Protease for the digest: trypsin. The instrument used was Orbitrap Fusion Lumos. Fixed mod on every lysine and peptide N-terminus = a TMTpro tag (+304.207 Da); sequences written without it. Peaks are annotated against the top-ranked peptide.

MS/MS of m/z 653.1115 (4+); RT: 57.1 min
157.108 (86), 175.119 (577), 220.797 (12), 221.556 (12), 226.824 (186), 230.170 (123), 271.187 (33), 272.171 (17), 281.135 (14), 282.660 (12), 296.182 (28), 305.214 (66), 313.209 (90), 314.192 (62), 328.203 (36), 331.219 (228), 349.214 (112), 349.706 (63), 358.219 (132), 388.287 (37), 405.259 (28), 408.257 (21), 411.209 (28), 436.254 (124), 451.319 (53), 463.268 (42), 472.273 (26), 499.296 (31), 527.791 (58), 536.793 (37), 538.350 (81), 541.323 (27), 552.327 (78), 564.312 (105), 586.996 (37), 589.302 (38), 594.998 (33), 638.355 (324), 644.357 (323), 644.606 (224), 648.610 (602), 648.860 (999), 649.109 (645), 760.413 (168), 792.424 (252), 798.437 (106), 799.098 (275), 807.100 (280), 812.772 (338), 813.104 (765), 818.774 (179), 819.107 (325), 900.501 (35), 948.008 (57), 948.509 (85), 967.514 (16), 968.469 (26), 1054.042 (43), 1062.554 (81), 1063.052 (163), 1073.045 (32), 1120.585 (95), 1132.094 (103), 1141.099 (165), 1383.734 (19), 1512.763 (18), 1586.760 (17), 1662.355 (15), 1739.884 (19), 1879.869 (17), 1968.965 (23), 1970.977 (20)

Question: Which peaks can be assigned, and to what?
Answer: y1 +R = 175.119, y2 +R = 331.219, y5++ +RLD = 358.219, y7++ +LD = 472.273, y8++ +E = 536.793, b1 +M = 436.254, b2 +Q = 564.312, b4 +ID = 792.424, b11++ = 948.008, b14+++ +RLD = 760.413, y1-H2O = 157.108, y2-H2O = 313.209, y2-NH3 = 314.192, y4-H2O = 541.323, y5-H2O++ = 349.214, y5-NH3++ = 349.706, y7-H2O++ = 463.268, y8-H2O++ = 527.791, y12-H2O++ = 900.501, a1 = 408.257, prec-H2O++++ = 648.610, prec-NH3++++ = 648.860, tag ion = 305.214, prec-NH3++++ M+1 = 649.109, b11++ M+1 = 948.509

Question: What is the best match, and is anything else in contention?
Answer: MQIDSKPEELDRLDRR
ID confidence: 0.99